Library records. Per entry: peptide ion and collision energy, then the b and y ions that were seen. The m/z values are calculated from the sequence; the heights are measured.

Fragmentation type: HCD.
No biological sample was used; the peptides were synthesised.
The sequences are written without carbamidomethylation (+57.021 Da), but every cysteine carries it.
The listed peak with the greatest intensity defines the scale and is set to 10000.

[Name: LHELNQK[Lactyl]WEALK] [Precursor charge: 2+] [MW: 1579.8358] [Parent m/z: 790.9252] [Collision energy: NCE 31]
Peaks
(147.113,2256) <y1>
(251.150,10000) <b2>
(260.197,1018) <y2>
(331.234,1339) <y3>
(368.193,226) <b6^2+>
(380.193,3857) <b3>
(460.277,1160) <y4>
(468.251,248) <b7^2+>
(493.277,1111) <b4>
(561.291,124) <b8^2+>
(601.332,123) <y9^2+>
(607.320,541) <b5>
(625.812,104) <b9^2+>
(646.356,718) <y5>
(661.330,271) <b10^2+>
(734.383,2871) <y11^2+>
(735.378,402) <b6>
(846.472,699) <y6>
(935.495,1072) <b7>
(974.531,432) <y7>
(1088.573,1443) <y8>
(1121.574,476) <b8>
(1201.658,1248) <y9>
(1250.616,370) <b9>
(1321.654,864) <b10>
(1330.700,3630) <y10>
(1434.738,407) <b11>
(1467.759,78) <y11>

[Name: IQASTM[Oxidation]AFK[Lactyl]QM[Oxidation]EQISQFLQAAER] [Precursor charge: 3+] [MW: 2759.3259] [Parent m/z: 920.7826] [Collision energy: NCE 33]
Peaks
(175.119,2625) <y1>
(242.150,10000) <b2>
(304.162,942) <y2>
(313.187,3018) <b3>
(375.199,2029) <y3>
(400.219,534) <b4>
(446.236,2761) <y4>
(574.294,3291) <y5>
(687.378,2766) <y6>
(719.339,388) <b7>
(834.447,3093) <y7>
(962.505,2230) <y8>
(1049.537,8604) <y9>
(1066.524,261) <b9>
(1162.621,8984) <y10>
(1193.574,506) <b20^2+>
(1229.093,1243) <b21^2+>
(1290.680,1533) <y11>
(1419.723,1514) <y12>

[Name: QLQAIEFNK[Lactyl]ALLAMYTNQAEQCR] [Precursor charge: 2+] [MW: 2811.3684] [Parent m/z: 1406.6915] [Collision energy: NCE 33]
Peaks
(175.119,10000) <y1>
(242.150,2588) <b2>
(370.208,2106) <b3>
(441.246,1863) <b4>

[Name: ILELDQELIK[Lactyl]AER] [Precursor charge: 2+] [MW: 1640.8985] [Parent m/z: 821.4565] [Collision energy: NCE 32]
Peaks
(175.119,2656) <y1>
(227.175,10000) <b2>
(304.162,1674) <y2>
(356.218,8813) <b3>
(375.199,5439) <y3>
(469.302,1148) <b4>
(575.315,6006) <y4>
(688.399,2412) <y5>
(801.483,3057) <y6>
(841.430,1262) <b7>
(930.525,5073) <y7>
(954.514,450) <b8>
(1058.584,3459) <y8>
(1067.598,405) <b9>
(1173.611,9155) <y9>
(1267.714,401) <b10>
(1286.695,4163) <y10>
(1415.738,1882) <y11>
(1528.822,1248) <y12>

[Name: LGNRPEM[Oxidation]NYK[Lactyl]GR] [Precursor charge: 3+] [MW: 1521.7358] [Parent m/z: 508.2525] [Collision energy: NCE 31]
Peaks
(171.113,1575) <b2>
(175.119,1432) <y1>
(216.632,57) <y3^2+>
(221.132,331) <b4^2+>
(232.140,1808) <y2>
(269.658,23) <b5^2+>
(285.156,181) <b3>
(298.164,370) <y4^2+>
(334.180,491) <b6^2+>
(355.185,172) <y5^2+>
(407.697,421) <b7^2+>
(428.703,82) <y6^2+>
(432.257,3618) <y3>
(441.257,801) <b4>
(464.719,451) <b8^2+>
(538.310,69) <b5>
(541.750,264) <y8^2+>
(546.251,136) <b9^2+>
(595.320,1826) <y4>
(619.801,736) <y9^2+>
(646.309,34) <b10^2+>
(667.352,786) <b6>
(676.822,3484) <y10^2+>
(705.333,10000) <y11^2+>
(709.363,1534) <y5>
(814.388,549) <b7>
(856.398,146) <y6>
(928.431,543) <b8>
(985.441,89) <y7>
(1082.494,162) <y8>
(1091.494,129) <b9>

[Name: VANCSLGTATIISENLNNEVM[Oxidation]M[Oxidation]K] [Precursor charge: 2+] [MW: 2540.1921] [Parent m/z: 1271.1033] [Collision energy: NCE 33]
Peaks
(147.113,5278) <y1>
(285.156,10000) <b3>
(441.184,9243) <y3>
(783.338,6299) <y6>
(897.380,6738) <y7>
(1340.582,7393) <y11>

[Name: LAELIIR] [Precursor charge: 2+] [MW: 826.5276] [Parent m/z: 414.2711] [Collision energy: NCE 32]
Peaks
(175.119,3540) <y1>
(185.128,5957) <b2>
(257.689,76) <y4^2+>
(288.203,1046) <y2>
(314.171,1752) <b3>
(401.287,3347) <y3>
(427.255,348) <b4>
(514.371,4539) <y4>
(643.414,10000) <y5>
(714.451,8213) <y6>